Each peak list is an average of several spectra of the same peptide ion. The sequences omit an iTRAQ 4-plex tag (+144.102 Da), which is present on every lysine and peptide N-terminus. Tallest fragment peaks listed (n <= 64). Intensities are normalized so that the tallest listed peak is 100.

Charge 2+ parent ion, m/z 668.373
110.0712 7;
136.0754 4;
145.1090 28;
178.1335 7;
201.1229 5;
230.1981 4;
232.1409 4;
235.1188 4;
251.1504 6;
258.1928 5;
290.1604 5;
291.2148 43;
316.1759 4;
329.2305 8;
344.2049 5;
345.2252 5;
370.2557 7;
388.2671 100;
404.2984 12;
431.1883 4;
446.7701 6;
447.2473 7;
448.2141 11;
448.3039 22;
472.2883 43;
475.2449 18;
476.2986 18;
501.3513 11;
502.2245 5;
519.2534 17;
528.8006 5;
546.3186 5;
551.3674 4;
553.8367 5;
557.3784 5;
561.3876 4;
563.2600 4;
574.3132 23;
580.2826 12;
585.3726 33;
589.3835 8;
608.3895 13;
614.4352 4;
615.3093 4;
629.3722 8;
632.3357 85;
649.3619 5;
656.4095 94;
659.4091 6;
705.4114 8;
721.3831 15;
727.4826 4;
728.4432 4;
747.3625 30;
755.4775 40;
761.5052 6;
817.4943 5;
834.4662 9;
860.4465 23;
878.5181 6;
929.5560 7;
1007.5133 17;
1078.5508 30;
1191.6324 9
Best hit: IAFIDLAGSER
How sure: 99%
Lower-ranked matches: n/a
Matched intensity: 34%
Backbone bonds with an ion: 7 of 10
Order not fixed by the main ion series: G8-R11
Explained peaks: 632.34 -> y(6), 747.36 -> y(7), 1078.55 -> y(10), 145.11 -> cleaved tag, 860.45 -> y(8), 448.30 -> a(3), 476.30 -> b(3), 519.25 -> y(5), 1007.51 -> y(9), 448.21 -> y(4), 589.38 -> b(4), 329.23 -> b(2), 258.19 -> b(1), 502.22 -> y(5)-NH3, 817.49 -> b(6), 431.19 -> y(4)-NH3, 615.31 -> y(6)-NH3, 230.20 -> a(1), 561.39 -> a(4)

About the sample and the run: The sample was sourced from Plasmodium falciparum. The fragmentation method was HCD.